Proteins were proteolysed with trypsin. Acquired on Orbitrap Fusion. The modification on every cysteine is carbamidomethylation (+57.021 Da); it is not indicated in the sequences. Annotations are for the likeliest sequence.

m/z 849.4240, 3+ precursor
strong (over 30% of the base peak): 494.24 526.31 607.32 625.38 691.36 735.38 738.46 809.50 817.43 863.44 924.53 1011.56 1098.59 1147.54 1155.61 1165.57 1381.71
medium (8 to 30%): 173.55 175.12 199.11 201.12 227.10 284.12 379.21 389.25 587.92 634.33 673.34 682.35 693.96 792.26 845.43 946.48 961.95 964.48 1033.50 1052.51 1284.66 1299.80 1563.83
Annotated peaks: 175.12 (y1 +R) | 389.25 (y3 +TL) | 526.31 (y4 +H) | 625.38 (y5 +V) | 738.46 (y6 +L) | 809.50 (y7 +A) | 924.53 (y8 +D) | 1011.56 (y9 +S) | 1098.59 (y10 +S) | 1155.61 (y11 +G) | 1284.66 (y12 +E) | 1381.71 (y13 +P) | 691.36 (y13^2+) | 494.24 (b4) | 607.32 (b5 +L) | 735.38 (b6 +Q) | 863.44 (b7 +Q) | 964.48 (b8 +T) | 1165.57 (b10 +SN) | 682.35 (y13-H2O^2+) | 845.43 (b7-H2O) | 946.48 (b8-H2O) | 1033.50 (b9-H2O) | 1147.54 (b10-H2O) | 201.12 (a2) | 199.11 (internal PE-CO) | 227.10 (internal PE) | 284.12 (internal PEG) | 379.21 (internal QHL)
Proposed sequence: EVQHLQQTSNPEGSSDALVHTLR (secure)
PTMs: none
Elemental formula: C106H172N34O39
Calculated mass: 2545.2521 Da
Error: -0.8 ppm
Explained intensity: 85%
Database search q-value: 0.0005
Measured neutral mass: 2545.250 Da
Stretches of unproven order: E1-H4, S9-N10, T21-L22